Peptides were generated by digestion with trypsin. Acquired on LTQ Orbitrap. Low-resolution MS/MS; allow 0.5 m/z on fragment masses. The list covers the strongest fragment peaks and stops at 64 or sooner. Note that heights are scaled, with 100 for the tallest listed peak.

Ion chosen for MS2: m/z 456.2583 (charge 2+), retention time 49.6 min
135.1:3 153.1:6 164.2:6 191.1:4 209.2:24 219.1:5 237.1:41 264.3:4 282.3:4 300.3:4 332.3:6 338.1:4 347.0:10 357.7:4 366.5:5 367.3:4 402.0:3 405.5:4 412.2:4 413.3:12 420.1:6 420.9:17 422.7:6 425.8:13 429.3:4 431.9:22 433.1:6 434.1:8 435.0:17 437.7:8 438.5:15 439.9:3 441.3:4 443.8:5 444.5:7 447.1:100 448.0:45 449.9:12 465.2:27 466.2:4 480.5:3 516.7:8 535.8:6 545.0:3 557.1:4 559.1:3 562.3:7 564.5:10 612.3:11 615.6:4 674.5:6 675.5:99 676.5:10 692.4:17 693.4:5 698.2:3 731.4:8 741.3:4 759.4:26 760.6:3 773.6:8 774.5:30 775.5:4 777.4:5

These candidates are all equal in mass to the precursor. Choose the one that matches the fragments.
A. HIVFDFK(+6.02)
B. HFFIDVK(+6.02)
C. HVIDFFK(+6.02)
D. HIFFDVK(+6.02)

The answer is C.

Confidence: very high, 99%
Fragment ions: y1 = 153.1 | y2 = 300.3 | y4 = 562.3 | y5 = 675.5 | y6 = 774.5 | b2 = 237.1 | b4 = 465.2 | b5 = 612.3 | b6 = 759.4 | y1-H2O = 135.1 | y3-H2O = 429.3 | b2-H2O = 219.1 | b3-H2O = 332.3 | b6-H2O = 741.3 | a2 = 209.2 | a6 = 731.4 | precursor-H2O 2+ = 447.1 | b4 isotope = 466.2 | y5 isotope = 676.5 | y6 isotope = 775.5